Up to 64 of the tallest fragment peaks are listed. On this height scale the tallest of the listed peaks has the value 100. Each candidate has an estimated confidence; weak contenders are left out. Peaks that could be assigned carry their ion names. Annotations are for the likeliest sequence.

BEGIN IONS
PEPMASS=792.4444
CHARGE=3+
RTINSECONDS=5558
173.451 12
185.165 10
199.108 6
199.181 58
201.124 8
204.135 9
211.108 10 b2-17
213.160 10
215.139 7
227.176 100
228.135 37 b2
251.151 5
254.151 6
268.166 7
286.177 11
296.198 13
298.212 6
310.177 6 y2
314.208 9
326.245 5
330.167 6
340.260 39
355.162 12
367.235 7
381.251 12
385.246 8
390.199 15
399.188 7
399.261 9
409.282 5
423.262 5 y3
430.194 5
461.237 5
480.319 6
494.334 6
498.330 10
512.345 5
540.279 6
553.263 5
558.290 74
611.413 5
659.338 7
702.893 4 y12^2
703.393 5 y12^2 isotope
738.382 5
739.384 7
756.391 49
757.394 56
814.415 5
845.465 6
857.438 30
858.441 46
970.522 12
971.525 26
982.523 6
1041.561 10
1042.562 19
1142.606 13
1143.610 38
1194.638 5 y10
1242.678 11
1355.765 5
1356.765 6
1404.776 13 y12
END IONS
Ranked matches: {"VQITDLSITPLHQANAIHIYK": "90%"}
Elemental formula: C108H175N29O31
Theoretical neutral mass: 2374.3009 Da
Mass error: +4.4 ppm
Bonds covered: 5 of 20
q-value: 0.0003
Species: Fusobacterium nucleatum
Order not fixed by the main ion series: V1-Q2, I3-T9, P10-L11, H12-H18, Y20-K21
Further peaks fit a co-eluting peptide: LILVTAITPTPAGEGK (2+), giving 204.135 y2; 227.176 b2; 340.260 b3; 390.199 y4; 461.237 y5; 558.290 y6; 611.413 b6; 659.338 y7; 756.391 y8; 857.438 y9; 970.522 y10; 1041.561 y11; 1142.606 y12

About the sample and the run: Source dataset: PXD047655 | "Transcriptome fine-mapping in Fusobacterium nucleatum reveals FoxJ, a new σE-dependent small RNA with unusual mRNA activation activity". The sample was taken from Fusobacterium nucleatum subsp. nucleatum ATCC 23726. Sample conditions: strain: ATCC 23726; material: cells; genome: NZ_CP028109.1. Digestion: trypsin. Acquisition: HCD on Orbitrap Fusion.